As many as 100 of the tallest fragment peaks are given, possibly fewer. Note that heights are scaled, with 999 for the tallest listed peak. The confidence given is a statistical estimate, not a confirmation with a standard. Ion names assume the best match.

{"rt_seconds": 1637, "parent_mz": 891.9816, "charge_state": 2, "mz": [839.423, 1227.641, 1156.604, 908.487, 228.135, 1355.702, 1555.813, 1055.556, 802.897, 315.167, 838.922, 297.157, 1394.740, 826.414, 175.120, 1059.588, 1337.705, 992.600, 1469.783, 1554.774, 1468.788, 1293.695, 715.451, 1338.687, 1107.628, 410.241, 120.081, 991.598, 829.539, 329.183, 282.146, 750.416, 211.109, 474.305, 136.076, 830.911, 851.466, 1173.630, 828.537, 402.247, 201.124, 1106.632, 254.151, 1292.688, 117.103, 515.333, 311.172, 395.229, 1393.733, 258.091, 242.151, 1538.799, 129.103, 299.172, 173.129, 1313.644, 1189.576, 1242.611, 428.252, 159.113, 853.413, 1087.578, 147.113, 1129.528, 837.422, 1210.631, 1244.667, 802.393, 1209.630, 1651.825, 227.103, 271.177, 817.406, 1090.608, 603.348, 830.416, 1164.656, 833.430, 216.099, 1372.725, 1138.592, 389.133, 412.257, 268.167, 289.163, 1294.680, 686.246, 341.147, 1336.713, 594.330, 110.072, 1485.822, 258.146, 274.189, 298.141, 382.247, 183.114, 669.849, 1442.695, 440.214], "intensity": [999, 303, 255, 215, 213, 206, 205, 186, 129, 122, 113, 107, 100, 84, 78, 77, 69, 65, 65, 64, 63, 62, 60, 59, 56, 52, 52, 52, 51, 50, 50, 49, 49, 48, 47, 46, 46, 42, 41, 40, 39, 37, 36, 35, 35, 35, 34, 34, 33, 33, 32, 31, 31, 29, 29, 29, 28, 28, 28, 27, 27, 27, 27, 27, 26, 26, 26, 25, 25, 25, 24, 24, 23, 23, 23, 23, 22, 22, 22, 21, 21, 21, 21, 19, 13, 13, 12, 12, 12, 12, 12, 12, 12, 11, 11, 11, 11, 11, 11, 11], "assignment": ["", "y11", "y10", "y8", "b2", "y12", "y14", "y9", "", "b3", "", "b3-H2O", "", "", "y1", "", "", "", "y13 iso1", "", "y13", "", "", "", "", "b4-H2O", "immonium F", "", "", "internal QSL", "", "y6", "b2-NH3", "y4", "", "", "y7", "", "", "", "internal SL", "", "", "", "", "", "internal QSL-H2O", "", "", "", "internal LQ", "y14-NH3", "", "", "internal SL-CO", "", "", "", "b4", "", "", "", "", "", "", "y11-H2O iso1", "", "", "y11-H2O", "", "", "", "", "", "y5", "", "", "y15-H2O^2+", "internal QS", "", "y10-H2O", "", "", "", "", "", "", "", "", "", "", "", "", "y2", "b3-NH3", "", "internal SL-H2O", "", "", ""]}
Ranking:
- VQSLQATFGTFESIVR (prob. 0.75)
- VQSLQATFGTFESLVR (prob. 0.15)
Mass alone cannot separate the I and L versions.
Neutral mass: 1781.949 Da

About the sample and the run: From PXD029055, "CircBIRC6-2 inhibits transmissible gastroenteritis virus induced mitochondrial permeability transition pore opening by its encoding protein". The material is from Sus scrofa domesticus. Sample conditions: strain: IPEC-J2; material: cells; genotype: overexpression of Flag-BIRC6-236aa; treatment: TGEV infection; dose: 1 MOI; time: 12 h after infection; extract: anti-Flag immunoprecipitate. Proteolytic enzyme: trypsin. Mass spectrometer: Orbitrap Fusion Lumos. Fragmentation method: HCD.